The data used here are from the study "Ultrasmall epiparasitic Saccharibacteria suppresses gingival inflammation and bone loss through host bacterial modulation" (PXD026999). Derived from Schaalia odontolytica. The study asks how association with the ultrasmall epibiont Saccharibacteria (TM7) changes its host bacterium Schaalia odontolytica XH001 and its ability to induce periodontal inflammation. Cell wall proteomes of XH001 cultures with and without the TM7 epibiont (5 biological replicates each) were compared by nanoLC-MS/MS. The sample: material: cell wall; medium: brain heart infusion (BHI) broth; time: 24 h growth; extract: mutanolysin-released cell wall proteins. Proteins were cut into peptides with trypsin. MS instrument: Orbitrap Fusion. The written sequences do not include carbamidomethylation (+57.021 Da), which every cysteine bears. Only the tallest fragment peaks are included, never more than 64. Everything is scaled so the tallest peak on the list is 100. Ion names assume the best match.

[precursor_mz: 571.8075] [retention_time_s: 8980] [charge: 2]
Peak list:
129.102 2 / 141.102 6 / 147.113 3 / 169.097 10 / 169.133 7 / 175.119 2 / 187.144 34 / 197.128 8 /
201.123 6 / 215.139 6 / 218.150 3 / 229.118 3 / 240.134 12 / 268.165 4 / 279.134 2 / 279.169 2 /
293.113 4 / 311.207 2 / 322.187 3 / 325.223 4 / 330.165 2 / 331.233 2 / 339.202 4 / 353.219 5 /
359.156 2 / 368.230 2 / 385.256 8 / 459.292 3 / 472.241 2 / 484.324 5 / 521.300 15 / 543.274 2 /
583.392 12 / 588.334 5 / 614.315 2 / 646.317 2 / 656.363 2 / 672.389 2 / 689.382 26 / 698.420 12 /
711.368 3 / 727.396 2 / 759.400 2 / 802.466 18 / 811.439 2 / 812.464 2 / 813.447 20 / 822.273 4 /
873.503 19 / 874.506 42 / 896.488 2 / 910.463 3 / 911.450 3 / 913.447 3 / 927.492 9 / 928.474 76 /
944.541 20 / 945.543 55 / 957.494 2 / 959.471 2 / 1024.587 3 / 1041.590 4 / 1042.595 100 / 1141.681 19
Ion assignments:
ion	m/z
y1	175.119
a2	187.144
b2-H2O	197.128
b2	215.139
b3	330.165
y3-NH3	368.230
y3	385.256
y4	484.324
y5	583.392
y6	698.420
y7	813.447
y8-H2O	910.463
y8-NH3	911.450
y8	928.474
Best match: TIDN[+0.9840]DVVPIR
Confidence: 99%
PTMs: deamidation on N4
Chemical formula: C49H83N13O18
Calculated mass: 1141.5979 Da
Matched intensity: 30%
Bond coverage: 7 of 9
Protein match: Pyrophosphate--fructose 6-phosphate 1-phosphotransferase (pfp, A0A857A9N8)
Position in protein: 150-159
Residues the ladder does not order: T1-I2, P8-I9